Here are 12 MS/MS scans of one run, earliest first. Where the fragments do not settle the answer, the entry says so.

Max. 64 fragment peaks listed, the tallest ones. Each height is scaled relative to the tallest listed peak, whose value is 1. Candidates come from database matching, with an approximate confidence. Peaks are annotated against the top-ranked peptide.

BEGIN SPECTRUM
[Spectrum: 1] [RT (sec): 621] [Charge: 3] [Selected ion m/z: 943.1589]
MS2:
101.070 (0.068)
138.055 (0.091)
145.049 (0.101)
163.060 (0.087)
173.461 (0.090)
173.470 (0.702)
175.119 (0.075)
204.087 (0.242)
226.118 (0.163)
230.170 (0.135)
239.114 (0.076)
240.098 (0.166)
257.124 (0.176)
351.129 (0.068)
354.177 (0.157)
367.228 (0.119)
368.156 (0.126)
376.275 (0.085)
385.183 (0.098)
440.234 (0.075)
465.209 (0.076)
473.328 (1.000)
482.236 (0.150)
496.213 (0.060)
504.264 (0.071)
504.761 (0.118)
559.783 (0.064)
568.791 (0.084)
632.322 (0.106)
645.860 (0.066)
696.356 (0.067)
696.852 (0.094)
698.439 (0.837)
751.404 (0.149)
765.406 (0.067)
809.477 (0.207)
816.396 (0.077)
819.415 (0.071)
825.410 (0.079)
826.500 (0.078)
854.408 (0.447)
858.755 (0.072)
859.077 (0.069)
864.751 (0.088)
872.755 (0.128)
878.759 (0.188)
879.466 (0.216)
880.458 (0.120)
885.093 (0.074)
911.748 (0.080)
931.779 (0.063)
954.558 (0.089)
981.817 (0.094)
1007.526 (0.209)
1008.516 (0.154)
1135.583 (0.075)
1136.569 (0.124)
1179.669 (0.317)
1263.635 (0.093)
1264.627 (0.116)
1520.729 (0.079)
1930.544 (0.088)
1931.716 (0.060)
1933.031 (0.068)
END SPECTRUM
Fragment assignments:
376.275 → y1
473.328 → y2
698.439 → y4
826.500 → y5
954.558 → y6
1179.669 → y8
367.228 → b1
751.404 → b4
879.466 → b5
440.234 → b5++
1007.526 → b6
504.264 → b6++
1135.583 → b7
1263.635 → b8
632.322 → b8++
696.356 → b9++
1520.729 → b10
809.477 → y5-NH3
645.860 → y9-NH3++
559.783 → b7-NH3++
816.396 → b11-NH3++
226.118 → QP internal
257.124 → QQ internal
354.177 → QPQ internal
385.183 → QQQ internal
482.236 → QPQQ internal
101.070 → imm(Q)
230.170 → intact tag
696.852 → b9++ isotope
Proposed peptide: (+229.16)-HQQQQQQQQQ(+0.98)QPQQQPQPK(+229.16)
Posterior probability: 40%
Close rivals: (+229.16)-HQQQQQQQQ(+0.98)QQPQQQPQPK(+229.16) (15%); (+229.16)-HQQQQQQQQQQPQQQPQPK(+229.16) isolated at M+1 (15%); (+229.16)-HQQQQQQ(+0.98)QQQQPQQQPQPK(+229.16) (5%)

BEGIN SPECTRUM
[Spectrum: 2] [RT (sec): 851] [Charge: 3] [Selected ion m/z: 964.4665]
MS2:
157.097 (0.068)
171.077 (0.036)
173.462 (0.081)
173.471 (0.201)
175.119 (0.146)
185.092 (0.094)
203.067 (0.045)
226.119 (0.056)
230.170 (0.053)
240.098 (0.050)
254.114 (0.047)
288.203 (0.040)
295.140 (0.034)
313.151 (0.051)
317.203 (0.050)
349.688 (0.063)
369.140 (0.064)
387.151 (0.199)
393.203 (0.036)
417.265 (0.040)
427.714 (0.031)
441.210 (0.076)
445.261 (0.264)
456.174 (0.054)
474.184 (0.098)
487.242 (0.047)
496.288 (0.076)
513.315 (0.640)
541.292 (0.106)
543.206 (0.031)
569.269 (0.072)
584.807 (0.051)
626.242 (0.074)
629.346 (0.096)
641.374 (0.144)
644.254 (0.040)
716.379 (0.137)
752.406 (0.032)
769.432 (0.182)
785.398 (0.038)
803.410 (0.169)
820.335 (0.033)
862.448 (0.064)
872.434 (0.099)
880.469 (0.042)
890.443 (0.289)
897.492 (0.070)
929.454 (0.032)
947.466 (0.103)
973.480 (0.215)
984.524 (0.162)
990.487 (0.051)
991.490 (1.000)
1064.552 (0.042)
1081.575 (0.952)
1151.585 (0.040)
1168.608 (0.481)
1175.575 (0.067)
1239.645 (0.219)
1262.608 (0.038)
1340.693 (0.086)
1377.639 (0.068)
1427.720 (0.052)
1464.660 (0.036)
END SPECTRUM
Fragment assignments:
175.119 → y1
288.203 → y2
513.315 → y4
641.374 → y5
769.432 → y6
897.492 → y7
984.524 → y8
1081.575 → y9
541.292 → y9++
1168.608 → y10
584.807 → y10++
1239.645 → y11
1340.693 → y12
1427.720 → y13
317.203 → b1
445.261 → b2
629.346 → b4
716.379 → b5
803.410 → b6
890.443 → b7
991.490 → b8
1175.575 → b10
1262.608 → b11
1377.639 → b12
1464.660 → b13
496.288 → y4-NH3
752.406 → y6-NH3
880.469 → y7-NH3
1064.552 → y9-NH3
1151.585 → y10-NH3
785.398 → b6-H2O
872.434 → b7-H2O
973.480 → b8-H2O
417.265 → a2
862.448 → a7
157.097 → PS-CO internal
185.092 → PS internal
203.067 → SD internal
226.119 → QP internal
295.140 → QPS-H2O internal
313.151 → QPS internal
387.151 → PSSD internal
441.210 → PSQQ internal
474.184 → PSSDS internal
569.269 → PSQQQ internal
230.170 → intact tag
Proposed peptide: (+229.16)-SQPSSSSTPSSDSSTASPSQQQPQIR
Posterior probability: 99%
Modifications: a TMT 6/10/11-plex tag on the N-terminus | Elemental formula: C113[13C]4H192N35[15N]O49 | Backbone bonds with an ion: 22 of 25 | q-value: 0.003

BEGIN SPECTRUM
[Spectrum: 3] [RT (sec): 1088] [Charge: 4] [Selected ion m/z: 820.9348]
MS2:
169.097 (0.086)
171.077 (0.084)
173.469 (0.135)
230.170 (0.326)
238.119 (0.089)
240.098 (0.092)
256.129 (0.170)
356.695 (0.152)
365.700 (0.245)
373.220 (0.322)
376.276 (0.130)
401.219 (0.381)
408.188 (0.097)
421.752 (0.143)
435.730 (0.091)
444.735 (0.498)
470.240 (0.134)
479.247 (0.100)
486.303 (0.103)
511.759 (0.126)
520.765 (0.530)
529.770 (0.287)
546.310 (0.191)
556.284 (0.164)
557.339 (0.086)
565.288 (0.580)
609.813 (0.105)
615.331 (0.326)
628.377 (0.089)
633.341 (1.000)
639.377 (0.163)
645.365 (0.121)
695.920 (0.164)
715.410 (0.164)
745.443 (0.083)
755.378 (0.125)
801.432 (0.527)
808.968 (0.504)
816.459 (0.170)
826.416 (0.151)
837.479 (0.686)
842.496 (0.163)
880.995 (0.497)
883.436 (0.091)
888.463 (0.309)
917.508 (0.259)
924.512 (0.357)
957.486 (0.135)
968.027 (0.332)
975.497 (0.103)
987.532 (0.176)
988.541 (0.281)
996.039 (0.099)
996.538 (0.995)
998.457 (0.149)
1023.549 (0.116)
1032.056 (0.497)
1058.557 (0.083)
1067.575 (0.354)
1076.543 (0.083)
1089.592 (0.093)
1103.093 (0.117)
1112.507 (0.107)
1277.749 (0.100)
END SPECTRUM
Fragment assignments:
376.276 → y1
1277.749 → y6
639.377 → y6++
695.920 → y7++
808.968 → y9++
837.479 → y10++
880.995 → y11++
924.512 → y12++
968.027 → y13++
996.538 → y14++
1032.056 → y15++
1067.575 → y16++
1103.093 → y17++
546.310 → b4
633.341 → b5
801.432 → b7
888.463 → b8
975.497 → b9
1076.543 → b10
987.532 → y14-H2O++
1023.549 → y15-NH3++
615.331 → b5-H2O
957.486 → b9-H2O
169.097 → PA internal
238.119 → SPA-H2O internal
256.129 → SPA internal
230.170 → intact tag
Proposed peptide: (+229.16)-ASASSPASSTAAAGSSSGPELTE(+57.02)EQK(+229.16)K(+229.16)
Posterior probability: 35%
Close rivals: (+229.16)-ASASSPASSTAAAGSSSGPELTEE(+57.02)QK(+229.16)K(+229.16) (35%)

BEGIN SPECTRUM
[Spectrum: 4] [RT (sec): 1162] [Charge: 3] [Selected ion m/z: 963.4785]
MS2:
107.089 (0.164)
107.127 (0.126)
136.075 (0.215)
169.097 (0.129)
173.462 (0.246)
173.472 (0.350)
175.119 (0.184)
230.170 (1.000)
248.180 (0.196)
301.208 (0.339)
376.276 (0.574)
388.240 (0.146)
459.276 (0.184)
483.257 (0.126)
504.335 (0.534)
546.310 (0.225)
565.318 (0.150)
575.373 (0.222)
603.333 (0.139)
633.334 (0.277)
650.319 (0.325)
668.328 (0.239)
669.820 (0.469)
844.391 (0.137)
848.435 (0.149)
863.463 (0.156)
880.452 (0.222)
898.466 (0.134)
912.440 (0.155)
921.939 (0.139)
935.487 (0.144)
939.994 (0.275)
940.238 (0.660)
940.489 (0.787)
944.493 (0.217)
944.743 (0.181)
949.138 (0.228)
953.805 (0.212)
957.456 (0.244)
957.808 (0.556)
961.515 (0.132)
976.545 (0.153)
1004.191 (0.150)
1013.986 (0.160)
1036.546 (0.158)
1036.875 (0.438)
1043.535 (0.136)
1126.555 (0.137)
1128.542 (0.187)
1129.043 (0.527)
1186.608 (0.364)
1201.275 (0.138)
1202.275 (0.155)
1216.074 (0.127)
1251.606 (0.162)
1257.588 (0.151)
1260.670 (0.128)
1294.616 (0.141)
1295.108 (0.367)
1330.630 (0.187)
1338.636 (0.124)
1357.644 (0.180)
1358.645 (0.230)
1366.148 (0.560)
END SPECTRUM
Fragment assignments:
376.276 → y1
504.335 → y2
863.463 → y5
976.545 → y6
957.456 → y17++
1128.542 → y21++
1294.616 → y25++
301.208 → b1
388.240 → b2
459.276 → b3
546.310 → b4
633.334 → b5
957.808 → parent-NH3+++
230.170 → intact tag
1295.108 → y25++ isotope
Proposed peptide: (+229.16)-ASASSPASSTAAAGSSSGPELTEEQK(+229.16) plus a sodium ion in place of a proton (+21.982 Da), site not determined
Posterior probability: 40%

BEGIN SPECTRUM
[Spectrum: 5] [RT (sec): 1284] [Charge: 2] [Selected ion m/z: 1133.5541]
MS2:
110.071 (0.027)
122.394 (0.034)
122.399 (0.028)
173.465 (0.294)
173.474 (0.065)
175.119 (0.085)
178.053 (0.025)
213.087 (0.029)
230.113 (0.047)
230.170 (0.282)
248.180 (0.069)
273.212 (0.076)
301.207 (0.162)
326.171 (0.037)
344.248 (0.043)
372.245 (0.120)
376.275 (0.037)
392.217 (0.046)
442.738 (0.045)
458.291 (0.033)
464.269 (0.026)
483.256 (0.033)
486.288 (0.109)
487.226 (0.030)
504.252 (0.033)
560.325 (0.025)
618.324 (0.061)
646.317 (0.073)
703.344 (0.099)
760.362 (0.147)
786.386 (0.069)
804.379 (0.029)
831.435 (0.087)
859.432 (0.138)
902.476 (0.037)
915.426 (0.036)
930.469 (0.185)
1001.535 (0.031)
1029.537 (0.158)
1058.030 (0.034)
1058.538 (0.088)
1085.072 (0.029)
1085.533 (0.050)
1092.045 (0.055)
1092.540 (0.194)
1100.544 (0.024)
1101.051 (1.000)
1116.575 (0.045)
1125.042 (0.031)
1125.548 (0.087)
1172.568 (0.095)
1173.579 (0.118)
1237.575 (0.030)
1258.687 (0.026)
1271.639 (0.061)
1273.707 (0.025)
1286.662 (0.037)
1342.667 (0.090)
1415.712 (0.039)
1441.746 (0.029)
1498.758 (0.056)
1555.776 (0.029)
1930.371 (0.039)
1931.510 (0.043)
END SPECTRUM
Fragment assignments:
175.119 → y1
504.252 → y4
301.207 → b1
372.245 → b2
486.288 → b3
646.317 → b4
703.344 → b5
760.362 → b6
859.432 → b7
930.469 → b8
1029.537 → b9
1116.575 → b10
1173.579 → b11
1286.662 → b12
1415.712 → b13
487.226 → y4-NH3
786.386 → y7-CH4SO
915.426 → y8-CH4SO
1085.533 → y10-CH4SO
1172.568 → y11-CH4SO
1271.639 → y12-CH4SO
1342.667 → y13-CH4SO
1441.746 → y14-CH4SO
1498.758 → y15-CH4SO
1555.776 → y16-CH4SO
273.212 → a1
344.248 → a2
458.291 → a3
618.324 → a4
831.435 → a7
902.476 → a8
1001.535 → a9
1101.051 → parent-CH4SO++
230.170 → intact tag
Proposed peptide: (+229.16)-AANC(+57.02)GGVAVSGLEM(+15.99)AQNSQR isolated at M+1
Posterior probability: 98%
Modifications: a TMT 6/10/11-plex tag on the N-terminus, carbamidomethylation on C4 and oxidation on M14 | Elemental formula: C87[13C]4H154N29[15N]O33S2 | Backbone bonds with an ion: 15 of 19 | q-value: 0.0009

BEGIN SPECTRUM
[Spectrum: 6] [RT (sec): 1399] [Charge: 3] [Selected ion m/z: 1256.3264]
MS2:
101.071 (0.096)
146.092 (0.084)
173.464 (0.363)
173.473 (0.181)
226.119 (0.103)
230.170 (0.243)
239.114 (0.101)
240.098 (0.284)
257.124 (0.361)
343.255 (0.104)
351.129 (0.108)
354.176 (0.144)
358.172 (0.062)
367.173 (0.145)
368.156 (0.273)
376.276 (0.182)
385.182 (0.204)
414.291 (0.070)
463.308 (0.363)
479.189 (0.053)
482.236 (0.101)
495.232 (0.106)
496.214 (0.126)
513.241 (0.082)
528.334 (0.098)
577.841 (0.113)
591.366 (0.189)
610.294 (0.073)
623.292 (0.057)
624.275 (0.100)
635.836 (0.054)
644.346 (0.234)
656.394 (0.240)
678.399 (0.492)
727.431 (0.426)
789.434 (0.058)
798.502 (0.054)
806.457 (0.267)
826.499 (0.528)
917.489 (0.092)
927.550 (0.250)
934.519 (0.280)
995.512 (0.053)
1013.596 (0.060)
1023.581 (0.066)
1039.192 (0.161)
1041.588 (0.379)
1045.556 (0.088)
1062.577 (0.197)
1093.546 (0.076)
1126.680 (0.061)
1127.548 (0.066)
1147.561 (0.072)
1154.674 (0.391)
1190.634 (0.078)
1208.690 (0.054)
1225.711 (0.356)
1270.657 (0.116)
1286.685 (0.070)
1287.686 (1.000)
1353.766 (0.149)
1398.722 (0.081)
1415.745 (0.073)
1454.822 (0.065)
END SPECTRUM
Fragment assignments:
376.276 → y1
463.308 → y2
591.366 → y3
678.399 → y4
806.457 → y5
934.519 → y6
1062.577 → y7
1190.634 → y8
1287.686 → y9
644.346 → y9++
1415.745 → y10
343.255 → b1
414.291 → b2
528.334 → b3
656.394 → b4
727.431 → b5
826.499 → b6
927.550 → b7
1041.588 → b8
1154.674 → b9
1225.711 → b10
1353.766 → b11
1454.822 → b12
789.434 → y5-NH3
917.489 → y6-NH3
1045.556 → y7-NH3
1270.657 → y9-NH3
635.836 → y9-NH3++
1398.722 → y10-NH3
1023.581 → b8-H2O
1208.690 → b10-NH3
798.502 → a6
1013.596 → a8
1126.680 → a9
226.119 → QP internal
257.124 → QQ internal
354.176 → QQP internal
358.172 → QTQ internal
385.182 → QQQ internal
482.236 → QQQP internal
513.241 → QQQQ internal
610.294 → PQQQQ internal
101.071 → imm(Q)
230.170 → intact tag
Proposed peptide: (+229.16)-LANQAVTNLAQTQQQQQQQQPQQQQSQSK(+229.16) isolated at M+1
Posterior probability: 80%

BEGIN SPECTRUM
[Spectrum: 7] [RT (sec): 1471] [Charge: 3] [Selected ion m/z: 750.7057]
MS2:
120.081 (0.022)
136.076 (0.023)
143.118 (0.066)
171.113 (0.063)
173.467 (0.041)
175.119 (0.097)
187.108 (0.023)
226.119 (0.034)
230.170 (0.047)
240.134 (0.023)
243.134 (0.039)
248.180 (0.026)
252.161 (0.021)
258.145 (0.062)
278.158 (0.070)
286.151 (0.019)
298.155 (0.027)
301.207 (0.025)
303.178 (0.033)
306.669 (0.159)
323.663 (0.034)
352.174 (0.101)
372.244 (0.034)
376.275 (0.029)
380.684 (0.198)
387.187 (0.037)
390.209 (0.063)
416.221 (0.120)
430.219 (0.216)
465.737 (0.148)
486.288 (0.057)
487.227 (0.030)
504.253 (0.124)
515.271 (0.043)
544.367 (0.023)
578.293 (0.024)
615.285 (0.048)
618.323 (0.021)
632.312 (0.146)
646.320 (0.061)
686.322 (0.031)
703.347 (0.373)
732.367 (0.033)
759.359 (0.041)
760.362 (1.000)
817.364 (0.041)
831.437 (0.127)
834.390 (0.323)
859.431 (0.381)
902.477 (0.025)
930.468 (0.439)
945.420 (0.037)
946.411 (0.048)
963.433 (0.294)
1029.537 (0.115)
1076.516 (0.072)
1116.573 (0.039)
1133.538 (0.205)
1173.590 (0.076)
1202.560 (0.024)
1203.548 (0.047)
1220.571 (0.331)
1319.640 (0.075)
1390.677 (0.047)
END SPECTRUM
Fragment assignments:
175.119 → y1
303.178 → y2
390.209 → y3
504.253 → y4
632.312 → y5
834.390 → y7
963.433 → y8
1076.516 → y9
1133.538 → y10
1220.571 → y11
1319.640 → y12
1390.677 → y13
301.207 → b1
372.244 → b2
486.288 → b3
646.320 → b4
703.347 → b5
760.362 → b6
859.431 → b7
930.468 → b8
1029.537 → b9
1116.573 → b10
1173.590 → b11
286.151 → y2-NH3
487.227 → y4-NH3
615.285 → y5-NH3
817.364 → y7-NH3
945.420 → y8-H2O
946.411 → y8-NH3
1202.560 → y11-H2O
1203.548 → y11-NH3
618.323 → a4
732.367 → a6
831.437 → a7
902.477 → a8
143.118 → VA-CO internal
171.113 → VA internal
187.108 → VS internal
240.134 → AVS-H2O internal
243.134 → LE internal
258.145 → AVS internal
387.187 → SGLE internal
230.170 → intact tag
Proposed peptide: (+229.16)-AANC(+57.02)GGVAVSGLEMAQNSQR isolated at M+1
Posterior probability: 99%
Modifications: a TMT 6/10/11-plex tag on the N-terminus and carbamidomethylation on C4 | Elemental formula: C87[13C]4H154N29[15N]O32S2 | Backbone bonds with an ion: 18 of 19 | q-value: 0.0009

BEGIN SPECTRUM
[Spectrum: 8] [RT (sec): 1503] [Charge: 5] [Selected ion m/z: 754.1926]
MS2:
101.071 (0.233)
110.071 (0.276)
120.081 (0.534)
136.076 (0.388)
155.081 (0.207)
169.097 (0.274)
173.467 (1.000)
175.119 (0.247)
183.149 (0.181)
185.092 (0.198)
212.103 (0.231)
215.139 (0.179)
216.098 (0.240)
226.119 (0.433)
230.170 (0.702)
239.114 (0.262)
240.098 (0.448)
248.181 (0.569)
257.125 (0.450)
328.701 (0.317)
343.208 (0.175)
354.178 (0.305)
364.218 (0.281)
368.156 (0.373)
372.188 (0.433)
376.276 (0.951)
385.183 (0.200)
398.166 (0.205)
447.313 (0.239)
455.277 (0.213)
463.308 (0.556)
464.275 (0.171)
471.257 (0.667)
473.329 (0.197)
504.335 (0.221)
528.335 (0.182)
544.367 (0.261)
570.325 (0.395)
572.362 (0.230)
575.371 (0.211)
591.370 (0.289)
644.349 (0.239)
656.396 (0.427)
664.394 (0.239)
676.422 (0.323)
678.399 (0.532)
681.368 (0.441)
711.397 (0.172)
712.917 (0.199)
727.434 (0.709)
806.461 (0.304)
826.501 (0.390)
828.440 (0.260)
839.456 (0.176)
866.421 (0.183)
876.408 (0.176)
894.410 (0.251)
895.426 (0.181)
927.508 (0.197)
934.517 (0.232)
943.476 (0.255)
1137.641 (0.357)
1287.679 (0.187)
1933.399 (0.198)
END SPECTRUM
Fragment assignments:
376.276 → y1
463.308 → y2
591.370 → y3
678.399 → y4
806.461 → y5
934.517 → y6
1287.679 → y9
644.349 → y9++
528.335 → b3
656.396 → b4
727.434 → b5
826.501 → b6
1137.641 → b9-H2O
354.178 → QQP internal
385.183 → QQQ internal
101.071 → imm(Q)
230.170 → intact tag
Proposed peptide: (+229.16)-LANQAVTN(+0.98)LAQTQQQQQQQQPQQQQSQSK(+229.16)
Posterior probability: 20%
Close rivals: (+229.16)-LANQAVTNLAQTQQQQQQQQPQQQQSQSK(+229.16) isolated at M+1 (10%); (+229.16)-LANQAVTNLAQ(+0.98)TQQQQQQQQPQQQQSQSK(+229.16) (5%); (+229.16)-LANQAVTNLAQTQ(+0.98)QQQQQQQPQQQQSQSK(+229.16) (5%)

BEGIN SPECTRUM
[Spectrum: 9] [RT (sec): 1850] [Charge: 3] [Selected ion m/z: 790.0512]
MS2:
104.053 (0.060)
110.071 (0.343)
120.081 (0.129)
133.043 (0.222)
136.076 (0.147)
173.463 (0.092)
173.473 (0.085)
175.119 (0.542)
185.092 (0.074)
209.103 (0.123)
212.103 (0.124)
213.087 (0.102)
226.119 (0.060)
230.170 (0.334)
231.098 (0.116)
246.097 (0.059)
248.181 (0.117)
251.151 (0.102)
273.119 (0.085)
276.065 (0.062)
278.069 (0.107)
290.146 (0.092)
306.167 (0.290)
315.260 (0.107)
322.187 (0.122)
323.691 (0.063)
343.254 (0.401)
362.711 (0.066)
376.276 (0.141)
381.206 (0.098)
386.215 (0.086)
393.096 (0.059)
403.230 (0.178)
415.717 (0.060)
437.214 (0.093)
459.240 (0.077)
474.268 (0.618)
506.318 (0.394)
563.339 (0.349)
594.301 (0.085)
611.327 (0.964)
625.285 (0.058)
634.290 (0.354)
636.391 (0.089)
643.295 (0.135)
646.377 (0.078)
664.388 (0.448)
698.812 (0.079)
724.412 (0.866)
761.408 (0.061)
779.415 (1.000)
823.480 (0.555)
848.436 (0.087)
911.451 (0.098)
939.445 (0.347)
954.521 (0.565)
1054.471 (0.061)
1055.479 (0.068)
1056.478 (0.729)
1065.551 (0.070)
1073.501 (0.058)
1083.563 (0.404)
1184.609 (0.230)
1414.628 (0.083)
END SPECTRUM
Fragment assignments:
175.119 → y1
290.146 → y2
403.230 → y3
474.268 → y4
611.327 → y5
306.167 → y5++
724.412 → y6
362.711 → y6++
823.480 → y7
954.521 → y8
1083.563 → y9
1184.609 → y10
343.254 → b1
506.318 → b2
563.339 → b3
664.388 → b4
779.415 → b5
939.445 → b6
1054.471 → b7
273.119 → y2-NH3
594.301 → y5-NH3
1065.551 → y9-H2O
646.377 → b4-H2O
761.408 → b5-H2O
315.260 → a1
636.391 → a4
911.451 → a6
209.103 → HA internal
213.087 → TE-H2O internal
231.098 → TE internal
251.151 → IH internal
276.065 → DC(+57.02) internal
322.187 → IHA internal
437.214 → HAID internal
104.053 → imm(M)
110.071 → imm(H)
133.043 → imm(C(cam))
136.076 → imm(Y)
230.170 → intact tag
1055.479 → b7 isotope
1056.478 → b7 2nd isotope
Proposed peptide: (+229.16)-LYGTDC(+57.02)N(+0.98)QTEMVIHAIDR isolated at M+2
Posterior probability: 80%
Close rivals: (+229.16)-LYGTDC(+57.02)NQTEMVIHAIDR isolated at M+3 (5%); (+229.16)-LYGTDC(+57.02)NQ(+0.98)TEMVIHAIDR isolated at M+2 (5%)

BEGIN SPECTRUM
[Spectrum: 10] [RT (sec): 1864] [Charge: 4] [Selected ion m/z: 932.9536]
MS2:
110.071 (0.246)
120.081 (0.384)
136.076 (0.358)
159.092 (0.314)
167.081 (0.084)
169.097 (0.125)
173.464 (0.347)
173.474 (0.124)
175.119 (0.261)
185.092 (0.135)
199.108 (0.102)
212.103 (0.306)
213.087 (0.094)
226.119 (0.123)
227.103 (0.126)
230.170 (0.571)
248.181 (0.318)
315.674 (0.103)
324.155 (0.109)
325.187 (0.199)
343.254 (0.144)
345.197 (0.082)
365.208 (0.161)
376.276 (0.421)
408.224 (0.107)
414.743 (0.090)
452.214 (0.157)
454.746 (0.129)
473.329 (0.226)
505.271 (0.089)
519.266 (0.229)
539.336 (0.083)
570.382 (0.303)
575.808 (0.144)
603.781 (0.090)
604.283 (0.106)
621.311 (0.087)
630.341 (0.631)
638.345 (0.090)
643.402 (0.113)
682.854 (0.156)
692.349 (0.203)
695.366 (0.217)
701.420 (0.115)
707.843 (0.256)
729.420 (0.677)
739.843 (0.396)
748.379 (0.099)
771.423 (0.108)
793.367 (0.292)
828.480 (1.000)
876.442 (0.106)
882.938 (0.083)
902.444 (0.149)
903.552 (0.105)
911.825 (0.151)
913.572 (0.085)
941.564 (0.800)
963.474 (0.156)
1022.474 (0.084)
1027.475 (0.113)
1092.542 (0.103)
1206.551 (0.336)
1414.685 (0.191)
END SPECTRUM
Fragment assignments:
175.119 → y1
793.367 → y6
1027.475 → y8
739.843 → y12++
630.341 → b4
828.480 → b6
941.564 → b7
876.442 → y7-CH4SO
963.474 → y8-CH4SO
1414.685 → y12-CH4SO
707.843 → y12-CH4SO++
913.572 → a7
324.155 → PPE internal
325.187 → LPN internal
452.214 → PPEQ internal
120.081 → imm(F)
136.076 → imm(Y)
230.170 → intact tag
Proposed peptide: (+229.16)-GNTQVVLPNLTESYSSSQDPPEQSFPM(+15.99)C(+57.02)TIR isolated at M+1
Posterior probability: 85%
Modifications: a TMT 6/10/11-plex tag on the N-terminus, oxidation on M27 and carbamidomethylation on C28 | Elemental formula: C156[13C]4H252N41[15N]O56S2 | Backbone bonds with an ion: 7 of 30 | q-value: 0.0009

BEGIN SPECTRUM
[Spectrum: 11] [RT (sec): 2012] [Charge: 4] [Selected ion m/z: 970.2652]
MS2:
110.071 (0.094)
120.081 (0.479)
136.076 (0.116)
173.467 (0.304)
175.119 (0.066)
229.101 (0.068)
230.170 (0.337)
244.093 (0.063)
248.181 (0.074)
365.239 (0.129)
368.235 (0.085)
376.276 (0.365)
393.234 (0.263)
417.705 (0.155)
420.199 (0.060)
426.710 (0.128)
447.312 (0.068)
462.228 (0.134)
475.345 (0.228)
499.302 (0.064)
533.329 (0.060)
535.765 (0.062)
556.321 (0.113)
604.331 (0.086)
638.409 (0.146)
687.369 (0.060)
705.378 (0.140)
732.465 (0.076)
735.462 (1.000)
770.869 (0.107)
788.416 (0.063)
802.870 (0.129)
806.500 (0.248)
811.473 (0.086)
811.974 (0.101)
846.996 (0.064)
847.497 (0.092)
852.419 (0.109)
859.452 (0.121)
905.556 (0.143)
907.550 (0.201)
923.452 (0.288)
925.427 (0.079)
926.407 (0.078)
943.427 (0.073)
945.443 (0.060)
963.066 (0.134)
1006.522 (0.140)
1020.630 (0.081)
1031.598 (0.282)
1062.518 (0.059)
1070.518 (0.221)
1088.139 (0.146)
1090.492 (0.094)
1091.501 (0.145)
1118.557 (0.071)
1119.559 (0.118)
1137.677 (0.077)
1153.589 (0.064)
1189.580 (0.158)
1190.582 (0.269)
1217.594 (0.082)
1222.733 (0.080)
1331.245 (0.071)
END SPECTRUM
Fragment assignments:
376.276 → y1
475.345 → y2
638.409 → y3
735.462 → y4
368.235 → y4++
806.500 → y5
907.550 → y6
1020.630 → y7
1222.733 → y9
393.234 → b1
604.331 → b3
705.378 → b4
852.419 → b5
923.452 → b6
1070.518 → b7
1217.594 → b8
687.369 → b4-H2O
788.416 → b5-CH4SO
859.452 → b6-CH4SO
1006.522 → b7-CH4SO
1153.589 → b8-CH4SO
365.239 → a1
244.093 → NE internal
110.071 → imm(H)
120.081 → imm(F)
136.076 → imm(Y)
230.170 → intact tag
Proposed peptide: (+229.16)-YPNTM(+15.99)AFFSGNEVIHDLK(+229.16)N(+0.98)TTLTAPYVK(+229.16) isolated at M+2
Posterior probability: 65%
Close rivals: (+229.16)-YPNTM(+15.99)AFFSGNEVIHDLK(+229.16)NTTLTAPYVK(+229.16) isolated at M+3 (20%); (+229.16)-YPNTM(+15.99)AFFSGN(+0.98)EVIHDLK(+229.16)NTTLTAPYVK(+229.16) isolated at M+2 (5%)

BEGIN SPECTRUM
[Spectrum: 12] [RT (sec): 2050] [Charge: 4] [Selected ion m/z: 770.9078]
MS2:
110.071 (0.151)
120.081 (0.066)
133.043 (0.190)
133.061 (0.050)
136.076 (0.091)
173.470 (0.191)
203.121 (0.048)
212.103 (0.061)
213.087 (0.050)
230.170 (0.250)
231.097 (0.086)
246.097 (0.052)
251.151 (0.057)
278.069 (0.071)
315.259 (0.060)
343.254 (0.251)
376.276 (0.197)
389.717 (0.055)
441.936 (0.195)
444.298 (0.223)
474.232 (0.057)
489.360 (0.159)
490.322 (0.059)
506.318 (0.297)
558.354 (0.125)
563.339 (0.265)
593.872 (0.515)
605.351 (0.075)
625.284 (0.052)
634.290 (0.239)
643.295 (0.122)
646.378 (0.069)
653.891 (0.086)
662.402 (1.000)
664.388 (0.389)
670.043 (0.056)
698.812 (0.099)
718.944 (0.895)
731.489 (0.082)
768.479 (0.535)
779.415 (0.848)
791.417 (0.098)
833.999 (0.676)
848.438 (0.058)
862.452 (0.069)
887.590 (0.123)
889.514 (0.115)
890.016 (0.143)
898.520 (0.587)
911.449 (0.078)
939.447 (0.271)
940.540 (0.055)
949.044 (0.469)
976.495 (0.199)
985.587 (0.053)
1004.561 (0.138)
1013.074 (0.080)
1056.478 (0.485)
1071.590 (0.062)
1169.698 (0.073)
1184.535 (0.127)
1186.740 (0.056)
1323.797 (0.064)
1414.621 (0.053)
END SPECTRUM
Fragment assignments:
376.276 → y1
489.360 → y2
731.489 → y4
887.590 → y5
444.298 → y5++
558.354 → y7++
1186.740 → y8
593.872 → y8++
1323.797 → y9
662.402 → y9++
441.936 → y9+++
718.944 → y10++
768.479 → y11++
833.999 → y12++
898.520 → y13++
949.044 → y14++
1013.074 → y15++
343.254 → b1
506.318 → b2
563.339 → b3
664.388 → b4
779.415 → b5
939.447 → b6
985.587 → y6-NH3
653.891 → y9-NH3++
889.514 → y13-H2O++
1004.561 → y15-NH3++
646.378 → b4-H2O
315.259 → a1
911.449 → a6
213.087 → TE-H2O internal
231.097 → TE internal
251.151 → IH internal
110.071 → imm(H)
133.043 → imm(C(cam))
136.076 → imm(Y)
230.170 → intact tag
890.016 → y13-H2O++ isotope
Proposed peptide: (+229.16)-LYGTDC(+57.02)NQTEMVIHAIDRLELK(+229.16) isolated at M+3
Posterior probability: 50%
Close rivals: (+229.16)-LYGTDC(+57.02)N(+0.98)QTEMVIHAIDRLELK(+229.16) isolated at M+2 (45%); (+229.16)-LYGTDC(+57.02)NQ(+0.98)TEMVIHAIDRLELK(+229.16) isolated at M+2 (5%)

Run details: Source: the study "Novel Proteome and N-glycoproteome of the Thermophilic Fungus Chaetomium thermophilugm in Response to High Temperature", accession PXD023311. Biological source: Thermochaetoides thermophila. Recorded for this sample: strain: CGMCC 3.17990; material: mycelium; medium: CCM medium; time: 3 days growth; temperature: 30, 50 and 55 °C mixed in one TMT set; fraction: 4. Digestion protease: trypsin. Mass spectrometer: Q Exactive Plus. Fragmentation method: HCD.